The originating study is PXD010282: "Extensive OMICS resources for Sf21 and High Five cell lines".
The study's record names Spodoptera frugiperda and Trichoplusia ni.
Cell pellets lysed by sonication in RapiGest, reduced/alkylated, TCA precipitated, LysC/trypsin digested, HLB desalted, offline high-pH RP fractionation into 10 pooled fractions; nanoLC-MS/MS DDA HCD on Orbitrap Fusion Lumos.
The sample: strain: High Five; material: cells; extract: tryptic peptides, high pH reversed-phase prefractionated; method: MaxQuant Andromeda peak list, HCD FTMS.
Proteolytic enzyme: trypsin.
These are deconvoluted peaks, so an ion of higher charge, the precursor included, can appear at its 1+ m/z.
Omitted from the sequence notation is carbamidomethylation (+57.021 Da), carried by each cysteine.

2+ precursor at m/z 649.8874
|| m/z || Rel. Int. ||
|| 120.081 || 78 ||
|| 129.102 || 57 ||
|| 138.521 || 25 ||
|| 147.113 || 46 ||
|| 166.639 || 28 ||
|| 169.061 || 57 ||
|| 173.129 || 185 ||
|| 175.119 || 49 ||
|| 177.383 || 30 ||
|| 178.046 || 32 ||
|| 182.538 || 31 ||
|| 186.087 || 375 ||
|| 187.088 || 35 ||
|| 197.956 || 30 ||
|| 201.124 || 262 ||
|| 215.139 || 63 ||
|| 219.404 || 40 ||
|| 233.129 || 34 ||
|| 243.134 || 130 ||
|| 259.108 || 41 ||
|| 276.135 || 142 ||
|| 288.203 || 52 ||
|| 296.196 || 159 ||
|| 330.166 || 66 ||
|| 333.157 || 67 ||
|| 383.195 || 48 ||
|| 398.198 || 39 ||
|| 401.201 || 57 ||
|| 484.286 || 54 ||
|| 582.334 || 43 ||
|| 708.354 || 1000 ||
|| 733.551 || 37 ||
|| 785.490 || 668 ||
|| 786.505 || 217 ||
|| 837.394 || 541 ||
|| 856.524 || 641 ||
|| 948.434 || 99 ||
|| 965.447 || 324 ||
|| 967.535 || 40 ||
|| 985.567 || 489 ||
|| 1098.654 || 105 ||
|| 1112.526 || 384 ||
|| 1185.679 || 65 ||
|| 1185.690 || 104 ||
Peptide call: LSLEAPSNVIKK
Chance of being right: 0.99
Calculated mass: 1297.7606 Da
Share of listed intensity explained: 40%
Bond coverage: 6 of 11
Taxon: Trichoplusia ni
Neutral mass: 1297.760 Da
Residues the ladder does not order: P6-K11
Peak assignments: 129.102 y1-H2O | 147.113 y1 | 173.129 a2 | 201.124 b2 | 296.196 b3-H2O | 330.166 int. SLE | 401.201 int. SLEA | 484.286 y9-H2O++ | 785.490 y7 | 856.524 y8 | 985.567 y9 | 1098.654 y10 | 1185.679 y11